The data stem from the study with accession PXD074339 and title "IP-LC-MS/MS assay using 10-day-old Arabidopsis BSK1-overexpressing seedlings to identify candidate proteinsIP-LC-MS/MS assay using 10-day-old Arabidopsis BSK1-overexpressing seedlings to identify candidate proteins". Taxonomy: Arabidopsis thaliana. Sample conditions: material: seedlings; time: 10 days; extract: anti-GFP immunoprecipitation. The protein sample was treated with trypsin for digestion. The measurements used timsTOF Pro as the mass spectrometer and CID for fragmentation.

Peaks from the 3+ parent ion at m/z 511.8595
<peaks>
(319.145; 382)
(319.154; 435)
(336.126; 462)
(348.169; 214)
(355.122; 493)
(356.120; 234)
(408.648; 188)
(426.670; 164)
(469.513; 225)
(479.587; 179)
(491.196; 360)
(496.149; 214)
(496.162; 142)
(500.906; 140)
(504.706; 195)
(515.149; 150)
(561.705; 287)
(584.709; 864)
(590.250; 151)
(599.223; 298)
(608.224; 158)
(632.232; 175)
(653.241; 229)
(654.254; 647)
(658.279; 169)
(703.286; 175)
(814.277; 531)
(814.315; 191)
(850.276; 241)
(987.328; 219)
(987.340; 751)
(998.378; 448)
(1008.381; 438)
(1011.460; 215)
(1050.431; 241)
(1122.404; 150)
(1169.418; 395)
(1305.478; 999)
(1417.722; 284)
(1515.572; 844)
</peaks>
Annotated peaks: 319.145: y2 +YH, 491.196: y4 +GD, 654.254: y5 +Y, 814.277: y6 +C(+57.02), 1008.381: y7 +H(+57.02), 584.709: y8++ +C(+57.02), 1305.478: y9 +H, 653.241: y9++, 608.224: b9++, 348.169: b3-H2O, 599.223: b9-H2O++, 336.126: internal-YGD
Ranking:
1. EVHC(+57.02)H(+57.02)C(+57.02)YGDYH (90%)
Modified residues: carbamidomethylation on C4, carbamidomethylation on H5 and carbamidomethylation on C6; Calculated monoisotopic mass: 1532.5561 Da; Matched intensity: 42%; Bond coverage: 7 of 10; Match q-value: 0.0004; Residues whose order the peaks leave open: E1-V2, G8-D9, Y10-H11